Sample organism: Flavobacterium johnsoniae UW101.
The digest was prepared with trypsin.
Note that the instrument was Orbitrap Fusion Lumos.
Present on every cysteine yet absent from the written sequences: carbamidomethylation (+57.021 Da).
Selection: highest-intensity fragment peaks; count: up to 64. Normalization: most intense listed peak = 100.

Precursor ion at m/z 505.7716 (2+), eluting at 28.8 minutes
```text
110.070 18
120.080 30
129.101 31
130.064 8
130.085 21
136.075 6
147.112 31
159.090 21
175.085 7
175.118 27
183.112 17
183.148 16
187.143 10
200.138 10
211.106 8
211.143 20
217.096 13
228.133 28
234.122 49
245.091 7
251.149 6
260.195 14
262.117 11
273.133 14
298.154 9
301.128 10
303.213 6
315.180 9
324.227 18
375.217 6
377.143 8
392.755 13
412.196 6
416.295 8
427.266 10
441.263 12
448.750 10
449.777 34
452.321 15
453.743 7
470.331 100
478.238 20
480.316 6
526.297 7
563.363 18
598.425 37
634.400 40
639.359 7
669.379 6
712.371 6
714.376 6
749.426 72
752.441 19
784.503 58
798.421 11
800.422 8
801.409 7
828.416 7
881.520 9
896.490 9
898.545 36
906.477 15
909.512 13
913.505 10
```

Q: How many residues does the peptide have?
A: Residues: 8.

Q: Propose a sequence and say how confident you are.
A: NFDAFLKR - 0.99

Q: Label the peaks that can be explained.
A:
y(1) +R	175.12
y(2) +K	303.21
y(3) +L	416.30
y(4) +F	563.36
y(5) +A	634.40
y(6) +D	749.43
y(6)²⁺	375.22
y(7) +F	896.49
y(7)²⁺	448.75
b(2) +NF	262.12
b(3) +D	377.14
b(2)-NH3	245.09
a(2)	234.12
Imm-F	120.08
Probably mixed in: INWKPLIK [z=2] - y(1) 147.11, b(2) 228.13, y(2) 260.20, y(4) 470.33, y(5) 598.43, b(5) 639.36, b(6) 752.44, y(6) 784.50, y(7) 898.55